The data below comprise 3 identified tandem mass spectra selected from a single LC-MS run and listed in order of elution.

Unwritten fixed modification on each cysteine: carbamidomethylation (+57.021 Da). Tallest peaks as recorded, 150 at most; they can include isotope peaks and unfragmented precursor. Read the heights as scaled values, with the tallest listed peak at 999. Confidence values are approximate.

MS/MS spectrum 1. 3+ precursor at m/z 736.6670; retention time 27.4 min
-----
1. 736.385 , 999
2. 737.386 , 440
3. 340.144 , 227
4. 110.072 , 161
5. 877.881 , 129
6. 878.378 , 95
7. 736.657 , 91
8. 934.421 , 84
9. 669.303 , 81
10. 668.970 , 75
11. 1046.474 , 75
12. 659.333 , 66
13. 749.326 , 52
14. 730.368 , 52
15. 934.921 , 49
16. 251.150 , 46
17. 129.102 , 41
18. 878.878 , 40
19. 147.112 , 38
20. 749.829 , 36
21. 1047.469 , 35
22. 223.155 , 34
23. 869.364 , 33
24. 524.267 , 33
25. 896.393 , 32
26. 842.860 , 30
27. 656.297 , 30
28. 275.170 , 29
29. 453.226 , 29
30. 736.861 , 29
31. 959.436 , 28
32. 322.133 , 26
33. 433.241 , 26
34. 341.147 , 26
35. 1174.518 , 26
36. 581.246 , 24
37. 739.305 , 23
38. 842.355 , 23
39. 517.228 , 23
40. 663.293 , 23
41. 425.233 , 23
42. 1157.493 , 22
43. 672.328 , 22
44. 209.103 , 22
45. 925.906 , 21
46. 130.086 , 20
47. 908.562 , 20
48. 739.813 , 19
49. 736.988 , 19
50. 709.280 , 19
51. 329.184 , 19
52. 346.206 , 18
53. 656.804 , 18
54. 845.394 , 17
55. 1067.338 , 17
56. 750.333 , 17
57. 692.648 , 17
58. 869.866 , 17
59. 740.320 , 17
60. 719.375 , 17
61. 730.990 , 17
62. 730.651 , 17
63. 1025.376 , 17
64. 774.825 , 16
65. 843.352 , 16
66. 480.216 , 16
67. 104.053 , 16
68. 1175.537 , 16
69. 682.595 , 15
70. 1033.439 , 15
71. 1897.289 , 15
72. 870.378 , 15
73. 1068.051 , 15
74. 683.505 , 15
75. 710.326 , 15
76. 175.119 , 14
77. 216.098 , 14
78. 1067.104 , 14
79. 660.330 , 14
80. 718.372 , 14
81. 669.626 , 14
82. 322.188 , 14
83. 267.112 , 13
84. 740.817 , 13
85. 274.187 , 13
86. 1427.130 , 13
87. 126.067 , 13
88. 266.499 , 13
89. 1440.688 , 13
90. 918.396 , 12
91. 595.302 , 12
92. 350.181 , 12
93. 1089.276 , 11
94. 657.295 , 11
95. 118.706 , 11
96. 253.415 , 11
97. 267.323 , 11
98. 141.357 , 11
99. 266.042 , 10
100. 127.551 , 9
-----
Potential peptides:
#1 MAHIAAN[Deamidated]GEHQSNDAPESAGAK at M+1, probability 0.90
Molecular formula: C89H139N29O35S | Calculated monoisotopic mass: 2205.9709 Da | Residues the ladder does not order: G8-E9, P16-E17, G20-A21
What each peak is: 147.11 y1, 275.17 y3, 346.21 y4, 433.24 y5, 659.33 y7, 730.37 y8, 845.39 y9, 959.44 y10, 480.22 y10(2+), 1046.47 y11, 1174.52 y12, 656.30 y13(2+), 749.33 y15(2+), 842.36 y17(2+), 877.88 y18(2+), 934.42 y19(2+), 668.97 y20(3+), 692.65 y21(3+), 340.14 b3, 453.23 b4, 524.27 b5, 595.30 b6, 710.33 b7, 896.39 b9, 1033.44 b10, 517.23 b10(2+), 581.25 b11(2+), 739.31 b14(2+), 774.83 b15(2+), 129.10 y1-18, 130.09 y1-17, 329.18 y4-17, 1157.49 y12-17, 869.36 y18-17(2+), 925.91 y19-17(2+), 322.13 b3-18, 425.23 a4, 730.65 prec-17(3+), 209.10 AH internal, 216.10 QS internal, 223.16 HI-28 internal, 251.15 HI internal, 322.19 AHI internal, 104.05 immonium M, 110.07 immonium H, 341.15 b3+i, 656.80 y13(2+)+i, 660.33 y7+i, 669.30 y20(3+)+i, 730.99 prec-17(3+)+i, 739.81 b14(2+)+i, 740.32 b14(2+)+2i, 740.82 b14(2+)+3i, 749.83 y15(2+)+i, 750.33 y15(2+)+2i, 842.86 y17(2+)+i, 869.87 y18-17(2+)+i, 878.38 y18(2+)+i, 878.88 y18(2+)+2i, 934.92 y19(2+)+i, 1047.47 y11+i

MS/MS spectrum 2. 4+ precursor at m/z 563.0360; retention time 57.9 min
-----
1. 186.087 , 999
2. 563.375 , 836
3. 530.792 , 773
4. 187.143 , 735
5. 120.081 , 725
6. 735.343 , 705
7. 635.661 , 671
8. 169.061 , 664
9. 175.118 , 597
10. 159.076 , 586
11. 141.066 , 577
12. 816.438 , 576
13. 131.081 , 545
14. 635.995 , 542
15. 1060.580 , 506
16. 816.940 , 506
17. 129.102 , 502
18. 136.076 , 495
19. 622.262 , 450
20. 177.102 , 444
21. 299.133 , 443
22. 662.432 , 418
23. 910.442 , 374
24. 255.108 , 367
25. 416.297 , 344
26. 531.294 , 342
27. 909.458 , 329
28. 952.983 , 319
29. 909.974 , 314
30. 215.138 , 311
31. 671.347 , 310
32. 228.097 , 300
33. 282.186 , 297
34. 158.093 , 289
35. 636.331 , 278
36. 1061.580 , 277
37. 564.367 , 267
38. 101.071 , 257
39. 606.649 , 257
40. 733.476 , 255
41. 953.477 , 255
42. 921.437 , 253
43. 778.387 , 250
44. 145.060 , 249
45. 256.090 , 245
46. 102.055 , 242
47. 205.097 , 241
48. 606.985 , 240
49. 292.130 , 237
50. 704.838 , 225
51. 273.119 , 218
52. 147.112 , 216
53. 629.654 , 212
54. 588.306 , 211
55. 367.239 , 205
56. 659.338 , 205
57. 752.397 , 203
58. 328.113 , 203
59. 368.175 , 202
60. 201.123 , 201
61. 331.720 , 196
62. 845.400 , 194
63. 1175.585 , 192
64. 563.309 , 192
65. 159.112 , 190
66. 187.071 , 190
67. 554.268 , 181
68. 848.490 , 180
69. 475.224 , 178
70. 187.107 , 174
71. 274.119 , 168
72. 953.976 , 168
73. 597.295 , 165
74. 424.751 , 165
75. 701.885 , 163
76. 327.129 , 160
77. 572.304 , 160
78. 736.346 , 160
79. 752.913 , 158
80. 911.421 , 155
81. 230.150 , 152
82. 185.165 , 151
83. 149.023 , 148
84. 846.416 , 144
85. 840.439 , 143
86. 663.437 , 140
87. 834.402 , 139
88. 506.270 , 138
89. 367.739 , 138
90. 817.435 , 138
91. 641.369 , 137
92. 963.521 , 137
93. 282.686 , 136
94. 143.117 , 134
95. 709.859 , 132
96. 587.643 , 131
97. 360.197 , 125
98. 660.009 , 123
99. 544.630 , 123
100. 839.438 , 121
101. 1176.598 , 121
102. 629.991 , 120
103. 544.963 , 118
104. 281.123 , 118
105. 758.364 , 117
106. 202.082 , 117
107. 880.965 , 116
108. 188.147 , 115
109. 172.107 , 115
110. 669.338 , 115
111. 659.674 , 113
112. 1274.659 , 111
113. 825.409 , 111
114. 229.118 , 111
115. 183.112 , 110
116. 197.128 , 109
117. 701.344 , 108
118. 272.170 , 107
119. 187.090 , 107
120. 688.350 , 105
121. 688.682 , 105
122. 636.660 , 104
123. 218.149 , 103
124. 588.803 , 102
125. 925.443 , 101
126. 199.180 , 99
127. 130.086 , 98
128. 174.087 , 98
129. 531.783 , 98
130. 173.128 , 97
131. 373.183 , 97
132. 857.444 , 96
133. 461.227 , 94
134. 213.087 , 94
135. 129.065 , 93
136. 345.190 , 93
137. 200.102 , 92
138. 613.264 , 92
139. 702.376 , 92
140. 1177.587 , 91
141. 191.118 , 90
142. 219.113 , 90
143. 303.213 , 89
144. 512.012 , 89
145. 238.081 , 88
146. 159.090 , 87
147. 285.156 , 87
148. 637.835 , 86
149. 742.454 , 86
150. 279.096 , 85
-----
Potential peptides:
#1 ANSASGEGATKVDPDDAVFLKR at M+1, probability 0.99
Molecular formula: C95H154N28O35 | Calculated monoisotopic mass: 2247.1131 Da | Residues the ladder does not order: A1-N2, G8-T10
What each peak is: 175.12 y1, 303.21 y2, 416.30 y3, 282.19 y4(2+), 662.43 y5, 331.72 y5(2+), 733.48 y6, 367.24 y6(2+), 848.49 y7, 424.75 y7(2+), 963.52 y8, 1060.58 y9, 530.79 y9(2+), 588.31 y10(2+), 1274.66 y11, 637.84 y11(2+), 701.89 y12(2+), 816.44 y15(2+), 544.63 y15(3+), 880.97 y16(2+), 587.64 y16(3+), 909.46 y17(2+), 606.65 y17(3+), 952.98 y18(2+), 635.66 y18(3+), 659.34 y19(3+), 688.35 y20(3+), 186.09 b2, 273.12 b3, 169.06 b2-17, 255.11 b3-18, 256.09 b3-17, 327.13 b4-17, 158.09 a2, 101.07 GA-28 internal, 129.07 GA internal, 131.08 SA-28 internal, 141.07 SA-18 internal, 145.06 SG internal, 159.08 SA internal, 174.09 NS-28 internal, 187.07 GE internal, 202.08 NS internal, 213.09 DP internal, 230.15 TK internal, 328.11 DPD internal, 102.06 immonium E, 120.08 immonium F, 187.09 b2+i, 282.69 y4(2+)+i, 367.74 y6(2+)+i, 531.29 y9(2+)+i, 544.96 y15(3+)+i, 588.80 y10(2+)+i, 606.99 y17(3+)+i, 636.00 y18(3+)+i, 636.33 y18(3+)+2i, 636.66 y18(3+)+3i, 659.67 y19(3+)+i, 660.01 y19(3+)+2i, 663.44 y5+i, 688.68 y20(3+)+i, 816.94 y15(2+)+i, 817.44 y15(2+)+2i, 953.48 y18(2+)+i, 953.98 y18(2+)+2i, 1061.58 y9+i

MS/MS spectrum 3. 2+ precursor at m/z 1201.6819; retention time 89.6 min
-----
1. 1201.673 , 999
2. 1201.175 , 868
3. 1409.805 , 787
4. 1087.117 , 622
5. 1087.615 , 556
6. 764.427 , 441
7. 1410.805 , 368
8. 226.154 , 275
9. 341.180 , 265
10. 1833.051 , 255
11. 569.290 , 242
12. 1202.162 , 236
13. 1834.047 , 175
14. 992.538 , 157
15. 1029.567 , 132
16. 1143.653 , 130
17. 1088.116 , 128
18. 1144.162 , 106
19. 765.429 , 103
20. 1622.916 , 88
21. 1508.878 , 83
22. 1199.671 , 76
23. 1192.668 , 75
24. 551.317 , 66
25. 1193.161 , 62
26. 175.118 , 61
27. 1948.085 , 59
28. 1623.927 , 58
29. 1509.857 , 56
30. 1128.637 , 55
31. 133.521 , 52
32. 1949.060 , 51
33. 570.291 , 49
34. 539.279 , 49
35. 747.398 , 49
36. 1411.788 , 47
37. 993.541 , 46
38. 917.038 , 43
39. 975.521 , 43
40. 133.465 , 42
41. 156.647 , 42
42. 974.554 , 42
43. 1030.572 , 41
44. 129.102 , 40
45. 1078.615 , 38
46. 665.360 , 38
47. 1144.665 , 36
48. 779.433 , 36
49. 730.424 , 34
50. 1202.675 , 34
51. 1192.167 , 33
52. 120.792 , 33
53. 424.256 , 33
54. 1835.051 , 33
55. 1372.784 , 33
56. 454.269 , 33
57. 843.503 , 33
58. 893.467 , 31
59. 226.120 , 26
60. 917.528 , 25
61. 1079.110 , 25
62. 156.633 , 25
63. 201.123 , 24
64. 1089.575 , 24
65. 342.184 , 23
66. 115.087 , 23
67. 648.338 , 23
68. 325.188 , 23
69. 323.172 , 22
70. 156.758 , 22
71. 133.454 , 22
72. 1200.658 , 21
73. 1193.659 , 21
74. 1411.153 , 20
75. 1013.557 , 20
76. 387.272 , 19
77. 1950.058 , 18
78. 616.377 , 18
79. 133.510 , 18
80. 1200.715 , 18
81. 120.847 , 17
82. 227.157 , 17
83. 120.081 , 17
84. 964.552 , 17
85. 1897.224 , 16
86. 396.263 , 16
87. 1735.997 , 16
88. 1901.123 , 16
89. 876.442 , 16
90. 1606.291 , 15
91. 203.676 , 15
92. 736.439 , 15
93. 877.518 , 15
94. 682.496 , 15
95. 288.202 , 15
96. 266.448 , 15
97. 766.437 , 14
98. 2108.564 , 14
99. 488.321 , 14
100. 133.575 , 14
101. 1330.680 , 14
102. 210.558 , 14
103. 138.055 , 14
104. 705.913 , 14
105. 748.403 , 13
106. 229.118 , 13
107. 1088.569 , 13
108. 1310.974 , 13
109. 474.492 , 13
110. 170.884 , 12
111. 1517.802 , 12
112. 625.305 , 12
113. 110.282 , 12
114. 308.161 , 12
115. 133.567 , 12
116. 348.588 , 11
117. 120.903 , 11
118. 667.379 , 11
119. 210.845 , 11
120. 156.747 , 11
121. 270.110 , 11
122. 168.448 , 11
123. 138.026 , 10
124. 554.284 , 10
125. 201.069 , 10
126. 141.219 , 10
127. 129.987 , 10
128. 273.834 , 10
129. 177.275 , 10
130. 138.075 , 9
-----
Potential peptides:
#1 DIPKDPINVPIAVGEINGATVLR at M+1, probability 0.99
Molecular formula: C107H181N29O33 | Calculated monoisotopic mass: 2400.3377 Da | Residues the ladder does not order: P3-K4, P10-I11, G14-E15, G18-A19
What each peak is: 175.12 y1, 288.20 y2, 387.27 y3, 488.32 y4, 616.38 y6, 730.42 y7, 843.50 y8, 1029.57 y10, 1128.64 y11, 1199.67 y12, 1409.81 y14, 1508.88 y15, 1622.92 y16, 1736.00 y17, 1833.05 y18, 917.04 y18(2+), 1948.09 y19, 974.55 y19(2+), 1087.12 y21(2+), 1143.65 y22(2+), 229.12 b2, 454.27 b4, 569.29 b5, 779.43 b7, 893.47 b8, 992.54 b9, 1372.78 b13, 1078.62 y21-17(2+), 308.16 b3-18, 648.34 b6-18, 876.44 b8-17, 975.52 b9-17, 1411.79 b14-18, 201.12 a2, 1192.17 prec-18(2+), 1192.67 prec-17(2+), 1201.18 prec(2+), 226.15 PK internal, 325.19 PIN internal, 341.18 PKD internal, 424.26 PINV internal, 551.32 PKDPI internal, 665.36 PKDPIN internal, 227.16 PK internal+i, 342.18 PKD internal+i, 570.29 b5+i, 993.54 b9+i, 1030.57 y10+i, 1079.11 y21-17(2+)+i, 1087.62 y21(2+)+i, 1088.12 y21(2+)+2i, 1144.16 y22(2+)+i, 1144.67 y22(2+)+2i, 1193.16 prec-17(2+)+i, 1193.66 prec-17(2+)+2i, 1201.67 prec(2+)+i, 1410.81 y14+i, 1623.93 y16+i, 1834.05 y18+i, 1835.05 y18+2i

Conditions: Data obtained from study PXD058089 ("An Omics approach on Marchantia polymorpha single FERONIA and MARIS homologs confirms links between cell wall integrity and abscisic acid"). The sample originates from Marchantia polymorpha. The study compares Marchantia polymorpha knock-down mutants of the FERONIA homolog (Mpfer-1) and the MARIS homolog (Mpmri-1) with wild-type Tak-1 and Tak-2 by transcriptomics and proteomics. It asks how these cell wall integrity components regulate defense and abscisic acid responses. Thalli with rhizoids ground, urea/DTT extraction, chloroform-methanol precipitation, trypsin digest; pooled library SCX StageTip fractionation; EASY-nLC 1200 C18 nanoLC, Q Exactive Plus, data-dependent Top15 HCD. The sample: run type: fraction series; material: thallus with rhizoids; pooled conditions: Tak-1, Tak-2, Mpfer-1, Mpmri-1; extract: strong cation exchange fractionation; fraction: SCX fraction 7. The proteins underwent trypsin digestion. Instrument: Q Exactive Plus, HCD.